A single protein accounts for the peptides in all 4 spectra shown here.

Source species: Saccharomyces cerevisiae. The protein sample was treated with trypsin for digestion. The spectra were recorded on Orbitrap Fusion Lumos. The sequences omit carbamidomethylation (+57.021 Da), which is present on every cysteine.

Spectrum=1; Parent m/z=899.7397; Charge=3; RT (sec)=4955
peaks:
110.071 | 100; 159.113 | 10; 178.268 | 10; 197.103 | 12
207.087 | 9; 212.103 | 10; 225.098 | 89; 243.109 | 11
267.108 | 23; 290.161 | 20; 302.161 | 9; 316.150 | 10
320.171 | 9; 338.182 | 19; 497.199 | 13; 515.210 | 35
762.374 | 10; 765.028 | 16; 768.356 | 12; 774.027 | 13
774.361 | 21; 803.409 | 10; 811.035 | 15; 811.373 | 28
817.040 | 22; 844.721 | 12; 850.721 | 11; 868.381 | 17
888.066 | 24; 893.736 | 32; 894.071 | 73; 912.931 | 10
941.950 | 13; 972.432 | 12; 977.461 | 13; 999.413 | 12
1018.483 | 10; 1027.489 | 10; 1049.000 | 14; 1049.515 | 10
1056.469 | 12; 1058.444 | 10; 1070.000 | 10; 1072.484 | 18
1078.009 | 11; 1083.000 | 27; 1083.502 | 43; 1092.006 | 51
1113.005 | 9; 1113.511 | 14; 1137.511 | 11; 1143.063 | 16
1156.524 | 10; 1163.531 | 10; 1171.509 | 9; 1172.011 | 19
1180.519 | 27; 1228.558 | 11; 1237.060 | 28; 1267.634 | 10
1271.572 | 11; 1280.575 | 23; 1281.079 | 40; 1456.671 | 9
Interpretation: HSISEAENMLEELRGQQTEHETE - 0.99
Annotated peaks: 110.071 [immonium H], 197.103 [a2], 207.087 [b2-H2O], 225.098 [b2], 267.108 [int. EH], 320.171 [b3-H2O], 338.182 [b3], 497.199 [y4-H2O], 515.210 [y4], 868.381 [b8], 893.736 [precursor-H2O^3], 894.071 [precursor-NH3^3], 912.931 [b16^2], 972.432 [y16^2], 999.413 [b9], 1018.483 [b18-H2O^2], 1027.489 [b18^2], 1058.444 [y9], 1072.484 [y18^2], 1083.000 [b19-H2O^2], 1083.502 [b19-NH3^2], 1092.006 [b19^2], 1171.509 [y20-H2O^2], 1172.011 [y20-NH3^2], 1180.519 [y20^2], 1228.558 [y21-NH3^2], 1237.060 [y21^2], 1271.572 [y22-H2O^2], 1280.575 [y22^2], 1281.079 [y22^2 iso1], 1456.671 [y12]

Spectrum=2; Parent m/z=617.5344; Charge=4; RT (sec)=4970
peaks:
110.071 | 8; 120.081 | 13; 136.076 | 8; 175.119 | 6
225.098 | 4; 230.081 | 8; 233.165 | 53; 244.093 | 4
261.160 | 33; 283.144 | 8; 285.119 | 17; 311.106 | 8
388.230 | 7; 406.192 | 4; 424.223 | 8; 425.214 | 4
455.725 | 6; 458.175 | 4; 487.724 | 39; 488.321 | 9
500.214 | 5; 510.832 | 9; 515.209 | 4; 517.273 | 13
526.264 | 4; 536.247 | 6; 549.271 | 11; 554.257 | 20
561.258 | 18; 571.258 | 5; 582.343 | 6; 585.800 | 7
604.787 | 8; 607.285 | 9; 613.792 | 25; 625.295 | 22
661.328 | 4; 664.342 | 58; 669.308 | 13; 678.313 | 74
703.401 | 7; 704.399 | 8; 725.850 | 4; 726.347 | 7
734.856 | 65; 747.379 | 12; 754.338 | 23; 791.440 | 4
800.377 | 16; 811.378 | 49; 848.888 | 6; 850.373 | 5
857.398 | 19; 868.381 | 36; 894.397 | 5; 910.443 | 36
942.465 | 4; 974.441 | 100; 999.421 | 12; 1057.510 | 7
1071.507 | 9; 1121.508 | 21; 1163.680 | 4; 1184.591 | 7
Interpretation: HSISEAENMLEELRGQQTEHE - 0.99
Annotated peaks: 110.071 [immonium H], 225.098 [b2], 244.093 [int. EN], 285.119 [y2], 425.214 [b4], 500.214 [b9^2], 515.209 [y4], 526.264 [a5], 536.247 [b5-H2O], 549.271 [y9^2], 554.257 [b5], 604.787 [y10-H2O^2], 607.285 [b6-H2O], 613.792 [y10^2], 625.295 [b6], 669.308 [y11-H2O^2], 678.313 [y11^2], 725.850 [y12-H2O^2], 726.347 [y12-NH3^2], 734.856 [y12^2], 754.338 [b7], 800.377 [y13^2], 850.373 [b8-H2O], 857.398 [y14^2], 868.381 [b8], 999.421 [b9]

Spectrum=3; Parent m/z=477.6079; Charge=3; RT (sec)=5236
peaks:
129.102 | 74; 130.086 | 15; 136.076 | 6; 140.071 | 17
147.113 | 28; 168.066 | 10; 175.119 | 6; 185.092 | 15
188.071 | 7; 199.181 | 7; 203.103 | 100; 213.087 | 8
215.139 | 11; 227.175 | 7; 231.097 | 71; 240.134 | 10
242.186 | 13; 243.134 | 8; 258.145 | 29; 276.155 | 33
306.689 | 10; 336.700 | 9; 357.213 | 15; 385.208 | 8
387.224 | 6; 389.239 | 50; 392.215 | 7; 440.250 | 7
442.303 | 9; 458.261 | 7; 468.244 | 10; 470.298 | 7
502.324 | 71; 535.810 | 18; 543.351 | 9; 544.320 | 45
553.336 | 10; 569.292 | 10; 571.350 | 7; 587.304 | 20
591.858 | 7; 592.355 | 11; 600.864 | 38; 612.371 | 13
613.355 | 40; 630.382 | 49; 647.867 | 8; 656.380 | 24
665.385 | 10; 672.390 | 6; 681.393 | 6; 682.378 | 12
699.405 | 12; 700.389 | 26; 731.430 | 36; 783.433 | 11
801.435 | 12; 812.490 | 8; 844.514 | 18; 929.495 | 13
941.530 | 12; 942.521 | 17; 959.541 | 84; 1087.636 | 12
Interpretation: TEIKDLTQLLEK - 0.99
Annotated peaks: 129.102 [y1-H2O], 130.086 [y1-NH3], 147.113 [y1], 199.181 [int. LL-CO], 203.103 [a2], 213.087 [b2-H2O], 215.139 [int. LT], 227.175 [int. LL], 231.097 [b2], 242.186 [int. IK], 243.134 [int. EI], 258.145 [y2-H2O], 276.155 [y2], 306.689 [y5-H2O^2], 357.213 [y6-H2O^2], 389.239 [y3], 392.215 [b7-H2O^2], 458.261 [int. KDLT], 470.298 [int. IKDL], 502.324 [y4], 535.810 [y9-NH3^2], 544.320 [y9^2], 569.292 [b5-H2O], 587.304 [b5], 591.858 [y10-H2O^2], 592.355 [y10-NH3^2], 600.864 [y10^2], 612.371 [y5-H2O], 613.355 [y5-NH3], 630.382 [y5], 656.380 [y11-H2O^2], 665.385 [y11^2], 672.390 [a6], 682.378 [b6-H2O], 700.389 [b6], 731.430 [y6], 801.435 [b7], 844.514 [y7], 929.495 [b8], 941.530 [y8-H2O], 942.521 [y8-NH3], 959.541 [y8], 1087.636 [y9]

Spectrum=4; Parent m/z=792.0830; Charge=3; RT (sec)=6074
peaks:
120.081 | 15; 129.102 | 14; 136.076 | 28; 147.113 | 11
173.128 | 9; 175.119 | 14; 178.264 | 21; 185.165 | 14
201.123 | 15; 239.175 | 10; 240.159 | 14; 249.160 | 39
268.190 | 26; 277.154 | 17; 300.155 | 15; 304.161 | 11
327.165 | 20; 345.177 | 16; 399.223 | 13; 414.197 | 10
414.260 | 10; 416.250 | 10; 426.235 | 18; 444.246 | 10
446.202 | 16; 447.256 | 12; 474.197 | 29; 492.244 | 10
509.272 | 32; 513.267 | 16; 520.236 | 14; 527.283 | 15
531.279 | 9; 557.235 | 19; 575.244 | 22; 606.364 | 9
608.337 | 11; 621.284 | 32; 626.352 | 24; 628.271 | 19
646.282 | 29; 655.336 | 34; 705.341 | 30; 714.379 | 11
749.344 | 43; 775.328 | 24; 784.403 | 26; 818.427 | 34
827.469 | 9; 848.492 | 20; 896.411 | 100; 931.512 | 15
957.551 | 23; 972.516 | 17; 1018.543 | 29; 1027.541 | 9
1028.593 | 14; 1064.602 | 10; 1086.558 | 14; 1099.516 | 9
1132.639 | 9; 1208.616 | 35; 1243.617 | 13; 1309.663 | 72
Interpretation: KESQIQLAESELSLLEETQAK - 0.99
Annotated peaks: 129.102 [y1-H2O], 147.113 [y1], 201.123 [y2-NH3], 327.165 [b3-H2O], 345.177 [b3], 447.256 [y4], 705.341 [y6], 714.379 [b6], 818.427 [y7], 827.469 [b7], 931.512 [y8], 1018.543 [y9], 1027.541 [b9], 1243.617 [b11]

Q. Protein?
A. Structural maintenance of chromosomes protein 4 (SMC4, Q12267).

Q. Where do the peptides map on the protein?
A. HSISEAENMLEELRGQQTEHE (496-516), HSISEAENMLEELRGQQTEHETE (496-518), TEIKDLTQLLEK (517-528), KESQIQLAESELSLLEETQAK (568-588).

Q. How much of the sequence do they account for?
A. The covered part amounts to 54 of 1418 residues (4%).